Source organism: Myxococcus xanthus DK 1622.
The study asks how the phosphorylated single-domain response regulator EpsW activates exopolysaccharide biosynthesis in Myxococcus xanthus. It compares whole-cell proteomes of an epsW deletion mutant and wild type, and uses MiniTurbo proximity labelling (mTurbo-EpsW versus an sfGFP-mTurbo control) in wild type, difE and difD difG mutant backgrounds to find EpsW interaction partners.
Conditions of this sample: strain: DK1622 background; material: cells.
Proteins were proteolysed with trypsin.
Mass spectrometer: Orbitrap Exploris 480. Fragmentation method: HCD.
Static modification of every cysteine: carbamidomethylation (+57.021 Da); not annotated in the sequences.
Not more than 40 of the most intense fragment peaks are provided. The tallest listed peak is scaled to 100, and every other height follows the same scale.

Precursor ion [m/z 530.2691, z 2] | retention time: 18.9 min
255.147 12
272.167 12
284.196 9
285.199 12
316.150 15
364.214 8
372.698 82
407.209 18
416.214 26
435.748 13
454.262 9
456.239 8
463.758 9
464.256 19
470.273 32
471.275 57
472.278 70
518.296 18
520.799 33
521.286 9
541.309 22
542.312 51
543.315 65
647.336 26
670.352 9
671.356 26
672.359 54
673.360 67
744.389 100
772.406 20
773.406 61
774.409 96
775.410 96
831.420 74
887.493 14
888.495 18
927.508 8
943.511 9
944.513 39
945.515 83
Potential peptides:
1. DLSPEEITR: very high
Formula: C44H74N12O18
Calculated monoisotopic mass: 1058.5244 Da
Bonds covered: 5 of 8
Taxon: Myxococcus xanthus
What each peak is:
- 744.389: y6
- 372.698: y6++
- 831.420: y7
- 944.513: y8
- 416.214: y7++
- 647.336: y5
- 518.296: y4
- 407.209: y7-H2O++
- 316.150: b3